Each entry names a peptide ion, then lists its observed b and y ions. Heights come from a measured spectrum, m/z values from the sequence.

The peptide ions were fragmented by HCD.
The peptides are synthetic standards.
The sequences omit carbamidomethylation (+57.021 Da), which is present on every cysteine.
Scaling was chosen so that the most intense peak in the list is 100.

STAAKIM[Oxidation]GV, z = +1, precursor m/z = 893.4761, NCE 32
> 189.09 [4.0] b2
> 260.12 [31.0] b3
> 322.14 [11.0] y3
> 331.16 [70.0] b4
> 435.23 [8.0] y4
> 459.26 [32.0] b5
> 563.32 [30.0] y5
> 572.34 [100.0] b6
> 634.36 [16.0] y6
> 705.40 [8.0] y7
> 719.38 [28.0] b7
> 776.40 [7.0] b8
> 806.44 [2.0] y8

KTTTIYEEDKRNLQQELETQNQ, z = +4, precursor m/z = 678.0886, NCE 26
> 147.08 [78.0] y1
> 230.15 [4.4] b2
> 261.12 [59.3] y2
> 331.20 [2.2] b3
> 432.25 [3.3] b4
> 545.33 [8.8] b5
> 574.30 [4.4] b14^3+
> 660.00 [36.3] b16^3+
> 683.35 [3.3] b11^2+
> 697.70 [45.0] b17^3+
> 708.39 [5.5] b6
> 740.38 [3.3] b12^2+
> 740.71 [100.0] b18^3+
> 774.39 [74.7] b19^3+
> 817.08 [46.1] b20^3+
> 855.09 [31.9] b21^3+
> 860.95 [8.8] b14^2+
> 924.98 [8.8] b15^2+
> 966.48 [4.4] b8
> 989.50 [16.5] b16^2+
> 1046.04 [17.6] b17^2+
> 1081.50 [6.6] b9
> 1110.56 [22.0] b18^2+
> 1161.08 [11.0] b19^2+
> 1225.11 [3.3] b20^2+

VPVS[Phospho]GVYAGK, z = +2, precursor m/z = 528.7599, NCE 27
> 147.11 [3.0] y1
> 197.13 [8.0] b2
> 204.13 [5.0] y2
> 275.17 [3.0] y3
> 296.20 [2.0] b3
> 438.23 [4.0] y4
> 479.23 [100.0] y9^2+
> 520.22 [2.0] b5
> 594.32 [5.0] y6
> 619.29 [2.0] b6
> 761.32 [7.0] y7
> 782.35 [1.0] b7
> 860.39 [3.0] y8
> 910.41 [1.0] b9
> 957.44 [5.0] y9

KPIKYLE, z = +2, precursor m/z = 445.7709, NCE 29
> 148.06 [36.0] y1
> 226.15 [7.0] b2
> 261.14 [16.0] y2
> 339.24 [40.0] b3
> 372.24 [10.0] b6^2+
> 381.72 [31.0] y6^2+
> 424.21 [4.0] y3
> 467.33 [7.0] b4
> 552.30 [31.0] y4
> 630.40 [13.0] b5
> 665.39 [15.0] y5
> 743.48 [18.0] b6
> 762.44 [100.0] y6

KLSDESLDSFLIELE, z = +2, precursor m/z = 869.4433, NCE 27
> 148.06 [50.0] y1
> 242.19 [4.0] b2
> 261.14 [100.0] y2
> 329.22 [2.0] b3
> 390.19 [28.0] y3
> 444.25 [5.0] b4
> 488.24 [3.0] b9^2+
> 503.27 [14.0] y4
> 561.77 [16.0] b10^2+
> 573.29 [10.0] b5
> 616.36 [6.0] y5
> 618.31 [72.0] b11^2+
> 660.32 [6.0] b6
> 674.85 [47.0] b12^2+
> 739.37 [40.0] b13^2+
> 773.40 [15.0] b7
> 795.92 [10.0] b14^2+
> 888.43 [15.0] b8
> 975.46 [13.0] b9
> 1122.53 [58.0] b10
> 1235.62 [92.0] b11
> 1348.70 [45.0] b12
> 1477.74 [25.0] b13

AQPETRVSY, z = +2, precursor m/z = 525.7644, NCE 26
> 200.10 [31.0] b2
> 269.11 [1.0] y2
> 426.22 [83.0] y7^2+
> 625.33 [5.0] y5
> 754.37 [3.0] y6
> 851.43 [100.0] y7

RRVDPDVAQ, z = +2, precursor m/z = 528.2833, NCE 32
> 147.08 [26.0] y1
> 218.11 [16.0] y2
> 264.16 [54.0] b4^2+
> 313.21 [4.0] b2
> 370.20 [100.0] b6^2+
> 419.73 [14.0] b7^2+
> 455.25 [18.0] b8^2+
> 527.30 [73.0] b4
> 529.26 [51.0] y5
> 739.38 [4.0] b6
> 909.49 [5.0] b8

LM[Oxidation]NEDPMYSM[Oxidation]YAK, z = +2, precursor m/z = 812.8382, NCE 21
> 147.11 [9.0] y1
> 218.15 [7.0] y2
> 261.13 [53.0] b2
> 375.17 [10.0] b3
> 504.21 [35.0] b4
> 528.25 [6.0] y4
> 615.28 [27.0] y5
> 619.24 [66.0] b5
> 682.78 [8.0] y11^2+
> 756.30 [17.0] y12^2+
> 778.34 [17.0] y6
> 847.33 [8.0] b7
> 909.38 [5.0] y7
> 1006.44 [100.0] y8
> 1010.40 [8.0] b8
> 1121.46 [42.0] y9
> 1250.51 [13.0] y10
> 1364.55 [69.0] y11

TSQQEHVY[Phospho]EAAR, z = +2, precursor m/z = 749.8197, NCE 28
> 175.12 [22.0] y1
> 189.09 [2.0] b2
> 246.16 [7.0] y2
> 317.15 [7.0] b3
> 317.19 [18.0] y3
> 445.20 [16.0] b4
> 446.24 [12.0] y4
> 463.20 [14.0] y7^2+
> 527.72 [4.0] y8^2+
> 574.25 [22.0] b5
> 591.75 [9.0] y9^2+
> 627.25 [3.0] b10^2+
> 655.78 [23.0] y10^2+
> 689.27 [66.0] y5
> 699.30 [47.0] y11^2+
> 711.31 [28.0] b6
> 788.33 [51.0] y6
> 810.37 [26.0] b7
> 925.39 [100.0] y7
> 1053.40 [11.0] b8
> 1054.44 [39.0] y8
> 1182.45 [22.0] b9
> 1253.48 [10.0] b10
> 1324.52 [13.0] b11

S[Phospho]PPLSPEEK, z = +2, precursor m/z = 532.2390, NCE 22
> 147.11 [10.0] y1
> 265.06 [6.0] b2
> 276.16 [19.0] y2
> 400.21 [46.0] y7^2+
> 448.74 [20.0] y8^2+
> 475.20 [4.0] b4
> 502.25 [23.0] y4
> 562.23 [6.0] b5
> 589.28 [30.0] y5
> 702.37 [50.0] y6
> 799.42 [100.0] y7

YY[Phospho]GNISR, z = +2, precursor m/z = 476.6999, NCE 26
> 175.12 [7.0] y1
> 262.15 [18.0] y2
> 375.24 [8.0] y3
> 407.10 [34.0] b2
> 464.12 [5.0] b3
> 489.28 [6.0] y4
> 546.30 [100.0] y5
> 578.16 [8.0] b4
> 691.25 [4.0] b5
> 789.33 [60.0] y6

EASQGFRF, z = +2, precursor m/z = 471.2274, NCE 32
> 166.09 [5.0] y1
> 201.09 [10.0] b2
> 322.19 [14.0] y2
> 469.26 [14.0] y3
> 526.28 [100.0] y4
> 654.34 [26.0] y5
> 741.37 [54.0] y6
> 812.40 [7.0] y7

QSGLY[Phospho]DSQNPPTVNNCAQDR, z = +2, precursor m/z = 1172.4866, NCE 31
> 175.12 [4.0] y1
> 216.10 [2.0] b2
> 290.15 [2.0] y2
> 489.24 [3.0] y4
> 629.23 [3.0] b5
> 636.29 [14.0] y11^2+
> 744.26 [2.0] b6
> 763.32 [9.0] y6
> 877.36 [24.0] y7
> 976.43 [9.0] y8
> 1073.39 [4.0] b9
> 1077.47 [3.0] y9
> 1108.46 [3.0] y19^2+
> 1174.53 [11.0] y10
> 1271.58 [100.0] y11
> 1385.62 [11.0] y12